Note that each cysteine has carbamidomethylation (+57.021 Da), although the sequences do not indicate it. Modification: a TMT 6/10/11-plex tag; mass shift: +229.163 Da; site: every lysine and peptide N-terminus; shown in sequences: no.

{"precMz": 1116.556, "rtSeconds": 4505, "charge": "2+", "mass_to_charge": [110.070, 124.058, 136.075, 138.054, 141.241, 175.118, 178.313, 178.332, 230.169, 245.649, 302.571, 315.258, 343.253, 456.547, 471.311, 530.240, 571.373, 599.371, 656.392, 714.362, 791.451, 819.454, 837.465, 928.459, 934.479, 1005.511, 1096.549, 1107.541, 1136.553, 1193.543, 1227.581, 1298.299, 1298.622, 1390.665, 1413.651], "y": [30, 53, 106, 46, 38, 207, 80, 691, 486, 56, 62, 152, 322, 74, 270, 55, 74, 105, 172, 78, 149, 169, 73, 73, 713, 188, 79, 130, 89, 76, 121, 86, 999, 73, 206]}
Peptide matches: {"LQQGYN[Deamidated]AMGFSQGGQFLR": 0.99}
PTMs: deamidation on N6; Formula: C96[13C]4H151N26[15N]O29S; Intensity explained: 72%; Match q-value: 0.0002; From protein: Palmitoyl-protein thioesterase 1 (PPT1, P50897); Taxon: Homo sapiens; Observed mass: 2231.097 Da
Matched peaks: y12+ at 1298.62, b6+ at 934.48, whole tag at 230.17, b1+ at 343.25, b2+ at 471.31, y1+ at 175.12, y13+ at 1413.65, b7+ at 1005.51, b4+ at 656.39, b5+ at 819.45, a1+ at 315.26, parent-H2O++ at 1107.54, y11+ at 1227.58, immonium Y at 136.08, b3+ at 599.37, b8+ at 1136.55, y10+ at 1096.55, a3+ at 571.37

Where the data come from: In terms of species, the sample is from Homo sapiens. Recorded for this sample: material: cultured cells. The digestion used trypsin. Peptides were fragmented with HCD and the spectra were recorded on Orbitrap Fusion Lumos.